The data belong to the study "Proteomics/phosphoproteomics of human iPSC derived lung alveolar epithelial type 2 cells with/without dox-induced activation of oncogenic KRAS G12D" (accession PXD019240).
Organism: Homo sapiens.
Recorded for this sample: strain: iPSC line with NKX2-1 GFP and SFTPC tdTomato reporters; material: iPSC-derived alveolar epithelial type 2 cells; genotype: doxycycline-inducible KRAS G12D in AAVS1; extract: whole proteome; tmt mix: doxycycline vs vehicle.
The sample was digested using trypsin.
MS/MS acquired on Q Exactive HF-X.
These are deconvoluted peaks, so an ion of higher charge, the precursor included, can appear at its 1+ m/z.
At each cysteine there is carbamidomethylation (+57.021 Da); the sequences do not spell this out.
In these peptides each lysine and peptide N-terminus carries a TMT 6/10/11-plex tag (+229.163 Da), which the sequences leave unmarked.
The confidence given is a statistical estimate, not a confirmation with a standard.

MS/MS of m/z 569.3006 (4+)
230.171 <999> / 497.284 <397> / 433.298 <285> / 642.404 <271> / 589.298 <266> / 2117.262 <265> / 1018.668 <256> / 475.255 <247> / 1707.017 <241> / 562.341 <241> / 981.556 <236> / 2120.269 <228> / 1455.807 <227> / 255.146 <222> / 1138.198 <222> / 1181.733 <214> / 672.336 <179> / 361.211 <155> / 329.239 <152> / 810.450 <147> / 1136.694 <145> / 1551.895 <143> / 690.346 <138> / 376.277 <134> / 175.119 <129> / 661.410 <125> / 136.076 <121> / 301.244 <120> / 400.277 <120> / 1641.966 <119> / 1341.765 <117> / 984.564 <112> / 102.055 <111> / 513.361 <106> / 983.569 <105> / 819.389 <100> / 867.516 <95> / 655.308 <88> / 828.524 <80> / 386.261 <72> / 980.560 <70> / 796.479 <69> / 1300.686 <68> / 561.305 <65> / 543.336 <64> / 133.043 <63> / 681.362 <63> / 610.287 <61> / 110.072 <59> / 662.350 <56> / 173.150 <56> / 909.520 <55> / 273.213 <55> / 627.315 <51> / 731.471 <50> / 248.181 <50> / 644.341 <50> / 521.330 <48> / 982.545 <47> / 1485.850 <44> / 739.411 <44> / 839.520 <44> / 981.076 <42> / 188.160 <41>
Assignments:
230.171 tag ion
433.298 y2+
589.298 b3+
1018.668 y5+
475.255 b2+
562.341 y3+
1455.807 y8+
1181.733 y6+
672.336 b4-H2O+
361.211 b1+
690.346 b4+
376.277 y1+
661.410 y4+
136.076 immonium Y
1341.765 y7+
102.055 immonium E
819.389 b5+
561.305 a3+
133.043 immonium C(cam)
681.362 int. CYK
662.350 a4+
Potential peptides:
- MNNTENCYKVEGK [99%]
Mods: only the fixed ones
Theoretical neutral mass: 2273.1753 Da
Precursor mass error: -0.9 ppm
Share of listed intensity explained: 46%
Bonds covered: 12 of 12
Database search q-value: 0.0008
Protein: Gamma-tubulin complex component 3 (TUBGCP3, Q96CW5)
Measured neutral mass: 2273.173 Da
Residues whose order the peaks leave open: none